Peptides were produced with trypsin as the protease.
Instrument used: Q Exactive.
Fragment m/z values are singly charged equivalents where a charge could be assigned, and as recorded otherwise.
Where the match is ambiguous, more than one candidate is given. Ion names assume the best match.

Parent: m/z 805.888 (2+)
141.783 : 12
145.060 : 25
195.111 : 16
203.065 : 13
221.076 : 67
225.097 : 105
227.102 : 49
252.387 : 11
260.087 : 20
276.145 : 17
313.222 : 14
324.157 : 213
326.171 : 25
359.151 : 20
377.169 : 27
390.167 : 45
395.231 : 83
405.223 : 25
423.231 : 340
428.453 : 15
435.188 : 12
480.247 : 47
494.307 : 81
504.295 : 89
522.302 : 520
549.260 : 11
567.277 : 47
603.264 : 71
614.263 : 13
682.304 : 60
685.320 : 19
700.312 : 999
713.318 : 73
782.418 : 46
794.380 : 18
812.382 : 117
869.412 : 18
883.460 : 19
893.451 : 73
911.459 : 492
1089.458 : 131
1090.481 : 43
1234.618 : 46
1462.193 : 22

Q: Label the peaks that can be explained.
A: y2 (221.08) | y4 (377.17) | y6 (603.26) | y7 (700.31) | y10 (1089.46) | b2 (225.10) | b4 (423.23) | b5 (522.30) | b7 (782.42) | b8 (911.46) | b11 (1234.62) | y2-H2O (203.07) | y3-H2O (260.09) | y4-H2O (359.15) | y7-H2O (682.30) | b4-H2O (405.22) | b5-H2O (504.30) | b8-H2O (893.45) | a5 (494.31) | a8 (883.46) | int(GS) (145.06) | int(PP) (195.11) | int(EP) (227.10) | int(EPP) (324.16) | int(PEV) (326.17) | int(PYE) (390.17) | int(PPEVG) (480.25) | int(PPEVGS) (567.28)

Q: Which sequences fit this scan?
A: HSVVVPYEPPEVGSD [99%]